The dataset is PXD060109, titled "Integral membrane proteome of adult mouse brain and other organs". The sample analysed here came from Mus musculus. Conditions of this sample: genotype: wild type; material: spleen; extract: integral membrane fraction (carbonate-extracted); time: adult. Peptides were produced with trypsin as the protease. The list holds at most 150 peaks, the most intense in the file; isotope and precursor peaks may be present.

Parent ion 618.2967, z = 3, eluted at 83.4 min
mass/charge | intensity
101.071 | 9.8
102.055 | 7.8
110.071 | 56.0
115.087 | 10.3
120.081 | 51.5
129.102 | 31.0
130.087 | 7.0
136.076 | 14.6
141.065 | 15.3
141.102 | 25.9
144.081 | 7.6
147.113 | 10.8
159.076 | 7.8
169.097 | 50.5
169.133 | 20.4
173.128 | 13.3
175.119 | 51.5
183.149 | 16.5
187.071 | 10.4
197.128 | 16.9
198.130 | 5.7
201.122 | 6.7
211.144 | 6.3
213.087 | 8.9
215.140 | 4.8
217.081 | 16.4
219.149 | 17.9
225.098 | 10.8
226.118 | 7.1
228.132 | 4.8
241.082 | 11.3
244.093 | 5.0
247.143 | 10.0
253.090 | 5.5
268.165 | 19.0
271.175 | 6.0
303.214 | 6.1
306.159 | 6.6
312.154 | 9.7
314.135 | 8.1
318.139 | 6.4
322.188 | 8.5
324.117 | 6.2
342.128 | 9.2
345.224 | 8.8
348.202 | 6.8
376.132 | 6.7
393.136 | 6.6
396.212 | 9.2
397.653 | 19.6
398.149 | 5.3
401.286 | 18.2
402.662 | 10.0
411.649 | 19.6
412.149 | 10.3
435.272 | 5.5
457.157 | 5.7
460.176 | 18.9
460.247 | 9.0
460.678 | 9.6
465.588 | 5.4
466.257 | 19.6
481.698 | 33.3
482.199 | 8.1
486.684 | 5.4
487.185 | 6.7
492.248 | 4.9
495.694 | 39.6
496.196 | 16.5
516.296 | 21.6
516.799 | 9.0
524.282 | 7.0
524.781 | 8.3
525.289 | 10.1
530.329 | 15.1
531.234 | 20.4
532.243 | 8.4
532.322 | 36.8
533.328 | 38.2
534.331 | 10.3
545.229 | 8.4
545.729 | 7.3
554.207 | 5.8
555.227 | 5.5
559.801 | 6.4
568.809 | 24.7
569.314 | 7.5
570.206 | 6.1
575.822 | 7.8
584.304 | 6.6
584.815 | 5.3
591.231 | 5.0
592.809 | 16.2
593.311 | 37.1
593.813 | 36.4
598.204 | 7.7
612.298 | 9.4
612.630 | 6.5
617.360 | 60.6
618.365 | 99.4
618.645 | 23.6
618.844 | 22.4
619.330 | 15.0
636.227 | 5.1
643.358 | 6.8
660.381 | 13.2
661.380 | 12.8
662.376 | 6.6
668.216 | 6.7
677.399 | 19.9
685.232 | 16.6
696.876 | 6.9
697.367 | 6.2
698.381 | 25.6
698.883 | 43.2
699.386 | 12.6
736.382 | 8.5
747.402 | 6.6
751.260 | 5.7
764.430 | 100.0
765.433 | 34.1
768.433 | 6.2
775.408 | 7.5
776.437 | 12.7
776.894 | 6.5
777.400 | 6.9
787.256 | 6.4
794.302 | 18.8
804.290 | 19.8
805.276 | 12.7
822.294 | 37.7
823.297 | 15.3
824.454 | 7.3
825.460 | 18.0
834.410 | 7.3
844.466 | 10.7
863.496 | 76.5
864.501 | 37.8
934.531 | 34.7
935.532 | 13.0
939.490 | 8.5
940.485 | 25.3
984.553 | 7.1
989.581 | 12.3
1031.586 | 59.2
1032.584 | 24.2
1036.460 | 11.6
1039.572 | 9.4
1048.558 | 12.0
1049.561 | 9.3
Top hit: ADNC(+57.02)HSHPAVFSEILR (98%)
Modified residues: carbamidomethylation on C4 | Molecular formula: C79H121N25O25S | Error: -0.2 ppm | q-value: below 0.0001 | Protein: Platelet endothelial cell adhesion molecule (Pecam1, Q08481) | Species: Mus musculus | Precursor neutral mass: 1851.868 Da
Labelled peaks: 102.055 -> imm E; 110.071 -> imm H; 120.081 -> imm F; 141.102 -> int(PA-CO); 159.076 -> a2; 169.097 -> int(PA); 175.119 -> y1; 187.071 -> b2; 217.081 -> int(SE); 219.149 -> int(VF-CO); 225.098 -> int(HS); 247.143 -> int(VF); 268.165 -> int(PAV); 271.175 -> y2-NH3; 401.286 -> y3; 411.649 -> b7++; 412.149 -> b7++ 13C; 460.176 -> b8++; 460.678 -> b8++ 13C; 486.684 -> b9-H2O++; 487.185 -> b9-NH3++; 495.694 -> b9++; 496.196 -> b9++ 13C; 516.296 -> y9++; 516.799 -> y9++ 13C; 530.329 -> y4; 545.229 -> b10++; 545.729 -> b10++ 13C; 570.206 -> a5; 575.822 -> y10-H2O++; 598.204 -> b5; 612.298 -> precursor-H2O+++; 612.630 -> precursor-H2O+++ 13C; 685.232 -> b6; 696.876 -> y12++; 747.402 -> y6-NH3; 764.430 -> y6; 765.433 -> y6 13C; 776.894 -> y13++; 777.400 -> y13++ 13C; 794.302 -> a7; 804.290 -> b7-H2O; 822.294 -> b7; 823.297 -> b7 13C; 863.496 -> y7; 864.501 -> y7 13C; 934.531 -> y8; 935.532 -> y8 13C; 1031.586 -> y9; 1032.584 -> y9 13C